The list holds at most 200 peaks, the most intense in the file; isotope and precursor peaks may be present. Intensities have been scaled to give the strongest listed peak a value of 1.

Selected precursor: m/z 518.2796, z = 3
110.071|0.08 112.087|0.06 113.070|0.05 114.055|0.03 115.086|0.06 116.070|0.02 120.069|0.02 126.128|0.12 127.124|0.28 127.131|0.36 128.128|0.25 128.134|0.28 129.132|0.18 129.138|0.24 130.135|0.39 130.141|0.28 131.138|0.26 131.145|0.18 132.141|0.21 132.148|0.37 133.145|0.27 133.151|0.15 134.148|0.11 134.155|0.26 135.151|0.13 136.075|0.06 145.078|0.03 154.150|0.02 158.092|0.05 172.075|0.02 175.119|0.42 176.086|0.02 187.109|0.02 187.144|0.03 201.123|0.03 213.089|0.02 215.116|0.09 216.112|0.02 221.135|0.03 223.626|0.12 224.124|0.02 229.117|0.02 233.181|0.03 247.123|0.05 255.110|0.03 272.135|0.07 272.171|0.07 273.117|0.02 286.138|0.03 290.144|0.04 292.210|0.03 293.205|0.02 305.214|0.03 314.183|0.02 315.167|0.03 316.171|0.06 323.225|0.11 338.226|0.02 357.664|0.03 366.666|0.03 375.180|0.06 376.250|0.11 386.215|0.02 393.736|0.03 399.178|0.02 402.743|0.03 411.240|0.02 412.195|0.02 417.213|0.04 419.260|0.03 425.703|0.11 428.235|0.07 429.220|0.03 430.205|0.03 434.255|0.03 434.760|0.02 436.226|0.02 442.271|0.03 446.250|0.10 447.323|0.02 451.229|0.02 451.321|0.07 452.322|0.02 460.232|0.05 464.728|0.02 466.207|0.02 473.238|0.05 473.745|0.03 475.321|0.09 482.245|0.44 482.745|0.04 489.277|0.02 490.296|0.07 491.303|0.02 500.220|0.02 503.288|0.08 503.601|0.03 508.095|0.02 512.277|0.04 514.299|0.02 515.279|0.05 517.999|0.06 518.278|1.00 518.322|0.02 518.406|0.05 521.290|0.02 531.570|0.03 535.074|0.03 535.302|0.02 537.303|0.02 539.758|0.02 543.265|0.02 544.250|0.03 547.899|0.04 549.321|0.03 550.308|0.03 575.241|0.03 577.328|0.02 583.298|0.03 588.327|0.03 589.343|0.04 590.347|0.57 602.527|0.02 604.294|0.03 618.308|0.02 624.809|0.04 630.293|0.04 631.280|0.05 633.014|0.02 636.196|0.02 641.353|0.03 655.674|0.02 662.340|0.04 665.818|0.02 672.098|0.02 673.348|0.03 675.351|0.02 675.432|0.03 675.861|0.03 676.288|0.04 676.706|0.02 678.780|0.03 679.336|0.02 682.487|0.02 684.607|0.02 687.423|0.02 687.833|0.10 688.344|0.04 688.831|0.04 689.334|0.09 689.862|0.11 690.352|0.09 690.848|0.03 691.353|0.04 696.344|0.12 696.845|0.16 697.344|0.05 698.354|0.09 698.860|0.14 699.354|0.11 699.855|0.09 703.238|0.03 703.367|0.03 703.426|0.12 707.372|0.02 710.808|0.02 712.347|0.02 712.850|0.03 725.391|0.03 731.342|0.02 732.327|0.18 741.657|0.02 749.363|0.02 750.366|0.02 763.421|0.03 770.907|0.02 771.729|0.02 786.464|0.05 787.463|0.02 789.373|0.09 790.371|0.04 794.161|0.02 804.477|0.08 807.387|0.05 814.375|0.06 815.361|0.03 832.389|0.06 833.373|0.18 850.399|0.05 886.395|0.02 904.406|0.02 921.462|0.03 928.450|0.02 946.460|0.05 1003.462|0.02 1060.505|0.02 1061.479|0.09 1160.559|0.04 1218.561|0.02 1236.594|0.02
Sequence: [TMTpro]-AVDITTSDRDR (0.99)
Formula: C57[13C]7H110N18[15N]2O24
Error: -0.5 ppm
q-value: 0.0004
Order taken from the database: T6-D8
Fragment matches:
ion	m/z
immonium R-NH3	112.087
reporter	126.128
reporter	127.124
reporter	127.131
reporter	128.128
reporter	128.134
reporter	129.132
reporter	129.138
reporter	130.135
reporter	130.141
reporter	131.138
reporter	131.145
reporter	132.141
reporter	132.148
reporter	133.145
reporter	133.151
reporter	134.148
reporter	134.155
reporter	135.151
y1-NH3	158.092
y1	175.119
internal-DI-CO	201.123
y3-NH3++	215.116
y3++	223.626
internal-DI	229.117
y2-H2O	272.135
y2-NH3	273.117
y2	290.144
whole tag	305.214
y6-NH3++	366.666
y6++	375.180
b1	376.250
y7++	425.703
y3-H2O	428.235
y3-NH3	429.220
y3	446.250
a2	447.323
y8-H2O++	473.238
b2	475.321
y8++	482.245
y8++ iso1	482.745
parent-H2O+++	512.277
parent+++	518.278
y9++	539.758
y4-H2O	543.265
y4-NH3	544.250
b3	590.347
y5-H2O	630.293
y5-NH3	631.280
a4	675.432
b10++	689.862
b4	703.426
y6-H2O	731.342
y6-NH3	732.327
b5-H2O	786.464
b5-H2O iso1	787.463
b5	804.477
y7-H2O	832.389
y7-NH3	833.373
y7	850.399
y8-NH3	946.460
y9-H2O	1060.505
y9-NH3	1061.479
y10-NH3	1160.559

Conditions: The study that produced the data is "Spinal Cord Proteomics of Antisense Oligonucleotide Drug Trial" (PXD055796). Derived from Homo sapiens. Sample details: run type: fraction series; material: spinal cord tissue; extract: high-pH reversed-phase peptide fraction; fraction: 54. The protease here was trypsin. The spectra come from Orbitrap Astral, and fragmentation was by HCD.